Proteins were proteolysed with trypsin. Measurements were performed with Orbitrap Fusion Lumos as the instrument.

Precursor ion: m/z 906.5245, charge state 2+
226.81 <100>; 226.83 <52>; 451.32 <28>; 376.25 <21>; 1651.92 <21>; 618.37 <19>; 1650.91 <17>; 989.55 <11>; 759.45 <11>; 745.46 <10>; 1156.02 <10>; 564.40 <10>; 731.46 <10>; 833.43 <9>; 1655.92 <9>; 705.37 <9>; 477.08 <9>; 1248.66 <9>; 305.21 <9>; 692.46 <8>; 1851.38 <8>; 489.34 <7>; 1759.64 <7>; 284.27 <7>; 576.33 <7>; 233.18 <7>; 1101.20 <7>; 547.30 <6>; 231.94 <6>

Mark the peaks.
305.21	whole tag
376.25	b1
451.32	y1
489.34	b2
564.40	y2
618.37	b3
692.46	y3
731.46	b4
989.55	b6
1248.66	b8

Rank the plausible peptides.
[TMTpro]-ALEIEEMQLK[TMTpro]
Confidence: high
Runners-up: none found